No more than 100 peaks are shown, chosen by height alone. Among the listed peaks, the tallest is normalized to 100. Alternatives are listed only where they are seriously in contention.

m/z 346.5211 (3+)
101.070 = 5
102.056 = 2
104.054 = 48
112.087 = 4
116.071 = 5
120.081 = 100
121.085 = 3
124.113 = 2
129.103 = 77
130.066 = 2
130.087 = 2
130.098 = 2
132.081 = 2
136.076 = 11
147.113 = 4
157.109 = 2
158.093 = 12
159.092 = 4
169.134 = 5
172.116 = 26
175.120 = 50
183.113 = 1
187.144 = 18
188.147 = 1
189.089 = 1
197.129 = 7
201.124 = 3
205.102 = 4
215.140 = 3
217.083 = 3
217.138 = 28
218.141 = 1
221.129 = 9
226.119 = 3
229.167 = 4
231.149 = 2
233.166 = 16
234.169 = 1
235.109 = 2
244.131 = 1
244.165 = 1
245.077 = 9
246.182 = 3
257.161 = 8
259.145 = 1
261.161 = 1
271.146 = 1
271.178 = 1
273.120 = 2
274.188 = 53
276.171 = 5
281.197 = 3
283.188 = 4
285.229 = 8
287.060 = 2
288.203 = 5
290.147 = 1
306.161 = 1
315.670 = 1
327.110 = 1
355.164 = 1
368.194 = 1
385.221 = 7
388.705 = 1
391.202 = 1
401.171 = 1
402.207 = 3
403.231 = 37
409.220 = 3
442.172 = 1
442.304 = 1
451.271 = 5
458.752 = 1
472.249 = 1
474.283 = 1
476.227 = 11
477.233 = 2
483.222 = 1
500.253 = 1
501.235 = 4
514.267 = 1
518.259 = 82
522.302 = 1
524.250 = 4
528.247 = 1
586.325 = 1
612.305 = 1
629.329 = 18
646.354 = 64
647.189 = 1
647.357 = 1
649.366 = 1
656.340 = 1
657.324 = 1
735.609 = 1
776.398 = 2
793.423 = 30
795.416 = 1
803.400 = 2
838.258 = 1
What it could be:
* MLFKDEVR (prob. 99%)
Mods: none; Formula: C46H76N12O13S; Intensity explained: 67%; Bonds covered: 6 of 7; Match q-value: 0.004; Source protein: GMP synthase [glutamine-hydrolyzing] (guaA, A0AA87NSI4); Stretches of unproven order: M1-L2
Fragment annotation: 175.120 is y1, 274.188 is y2, 403.231 is y3, 518.259 is y4, 646.354 is y5, 793.423 is y6, 157.109 is y1-H2O, 158.093 is y1-NH3, 257.161 is y2-NH3, 385.221 is y3-H2O, 500.253 is y4-H2O, 501.235 is y4-NH3, 629.329 is y5-NH3, 776.398 is y6-NH3, 388.705 is y6-NH3^2, 217.138 is a2, 217.083 is DE-CO internal, 233.166 is LF-CO internal, 244.131 is KD internal, 245.077 is DE internal, 261.161 is LF internal, 276.171 is FK internal, 391.202 is FKD internal, 102.056 is imm E, 104.054 is imm M, 112.087 is imm R-NH3, 120.081 is imm F, 121.085 is imm F 13C, 218.141 is a2 13C, 234.169 is LF-CO internal 13C, 647.357 is y5 13C

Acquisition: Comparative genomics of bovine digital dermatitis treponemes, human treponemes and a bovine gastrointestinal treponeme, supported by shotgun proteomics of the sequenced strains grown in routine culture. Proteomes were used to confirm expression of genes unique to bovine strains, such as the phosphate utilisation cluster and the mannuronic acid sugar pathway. Sample details: material: cell pellet. Protein digestion was performed with trypsin. The mass spectrometer used for acquisition was Q Exactive.